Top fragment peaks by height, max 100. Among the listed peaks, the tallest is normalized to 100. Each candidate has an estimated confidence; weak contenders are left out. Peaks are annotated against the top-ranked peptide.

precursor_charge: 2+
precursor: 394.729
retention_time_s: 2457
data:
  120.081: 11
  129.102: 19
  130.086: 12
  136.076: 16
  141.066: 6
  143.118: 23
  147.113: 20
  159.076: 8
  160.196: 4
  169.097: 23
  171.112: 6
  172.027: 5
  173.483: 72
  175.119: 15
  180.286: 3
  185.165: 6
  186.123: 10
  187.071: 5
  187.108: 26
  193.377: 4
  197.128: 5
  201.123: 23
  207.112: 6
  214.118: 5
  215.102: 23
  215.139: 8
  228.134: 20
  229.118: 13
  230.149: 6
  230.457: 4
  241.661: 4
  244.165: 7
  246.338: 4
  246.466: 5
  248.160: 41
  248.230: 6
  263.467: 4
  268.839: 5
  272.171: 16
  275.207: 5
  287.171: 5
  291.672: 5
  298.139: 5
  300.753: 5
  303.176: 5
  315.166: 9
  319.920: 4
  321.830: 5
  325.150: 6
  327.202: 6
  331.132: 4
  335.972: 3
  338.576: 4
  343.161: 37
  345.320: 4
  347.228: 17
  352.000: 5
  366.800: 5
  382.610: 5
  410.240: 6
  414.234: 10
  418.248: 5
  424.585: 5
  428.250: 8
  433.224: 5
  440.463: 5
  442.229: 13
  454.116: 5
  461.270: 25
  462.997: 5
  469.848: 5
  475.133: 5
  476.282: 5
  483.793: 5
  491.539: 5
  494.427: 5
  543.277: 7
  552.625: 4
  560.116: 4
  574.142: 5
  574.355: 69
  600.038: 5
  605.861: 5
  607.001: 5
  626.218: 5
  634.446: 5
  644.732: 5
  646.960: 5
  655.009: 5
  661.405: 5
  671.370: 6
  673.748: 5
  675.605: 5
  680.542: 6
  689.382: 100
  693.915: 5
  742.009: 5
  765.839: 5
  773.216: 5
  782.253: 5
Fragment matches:
147.11 y(1)
248.16 y(2)
347.23 y(3)
461.27 y(4)
574.36 y(5)
689.38 y(6)
215.10 b(2)
442.23 b(4)
129.10 y(1)-H2O
130.09 y(1)-NH3
230.15 y(2)-H2O
671.37 y(6)-H2O
187.11 a(2)
414.23 a(4)
315.17 int NVT
327.20 int LNV
343.16 int DLN
428.25 int LNVT
Peptide candidates:
* VDLNVTK [99%]
Mods: none | Monoisotopic mass: 787.4440 Da | Share of listed intensity explained: 43% | Protein: indole-3-glycerol-phosphate synthase (CHLRE_13g602350v5, A0A2K3D197) | Location: 272-278 | Measured neutral mass: 787.443 Da

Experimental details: The analysed material came from Chlamydomonas reinhardtii. Sample details: material: soluble secretome of mating gametes; extract: SDS-PAGE gel slice, tryptic digest. Protease used: trypsin. How were the spectra acquired? On Orbitrap Fusion, using HCD.